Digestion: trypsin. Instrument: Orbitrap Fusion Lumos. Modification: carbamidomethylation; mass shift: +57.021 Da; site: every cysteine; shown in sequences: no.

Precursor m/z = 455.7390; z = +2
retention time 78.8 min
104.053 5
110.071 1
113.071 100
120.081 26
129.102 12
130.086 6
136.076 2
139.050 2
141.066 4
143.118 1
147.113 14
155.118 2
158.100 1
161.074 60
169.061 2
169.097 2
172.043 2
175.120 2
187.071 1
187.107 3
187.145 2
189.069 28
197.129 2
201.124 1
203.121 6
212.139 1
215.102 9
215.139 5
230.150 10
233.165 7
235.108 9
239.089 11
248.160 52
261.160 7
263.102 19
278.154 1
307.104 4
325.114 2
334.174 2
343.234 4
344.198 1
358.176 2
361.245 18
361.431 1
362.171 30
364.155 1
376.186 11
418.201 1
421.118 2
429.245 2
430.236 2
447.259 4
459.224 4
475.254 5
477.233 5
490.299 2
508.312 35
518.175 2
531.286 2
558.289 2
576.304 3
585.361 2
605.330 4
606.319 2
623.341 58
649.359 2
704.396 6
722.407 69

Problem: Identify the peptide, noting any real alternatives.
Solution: GMVDFLTK
Est. probability: 0.99

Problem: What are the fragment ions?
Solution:
mz,ion
147.113,y1
248.160,y2
361.245,y3
508.312,y4
623.341,y5
722.407,y6
189.069,b2
129.102,y1-H2O
130.086,y1-NH3
230.150,y2-H2O
343.234,y3-H2O
490.299,y4-H2O
605.330,y5-H2O
606.319,y5-NH3
704.396,y6-H2O
161.074,a2
187.107,internal VD-CO
187.145,internal LT-CO
197.129,internal LT-H2O
215.102,internal VD
215.139,internal LT
233.165,internal FL-CO
235.108,internal DF-CO
261.160,internal FL
263.102,internal DF
362.171,internal VDF
376.186,internal DFL
475.254,internal VDFL
477.233,internal DFLT
104.053,imm. M
120.081,imm. F

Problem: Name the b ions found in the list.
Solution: b2.

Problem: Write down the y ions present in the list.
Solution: y1, y2, y3, y4, y5 and y6.

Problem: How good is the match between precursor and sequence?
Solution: Calc. m/z 455.7388, error +0.5 ppm.

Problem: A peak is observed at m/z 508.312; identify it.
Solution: The ion y4 gives the peak at m/z 508.312; it corresponds to the last 4 residues (FLTK), charge 1+.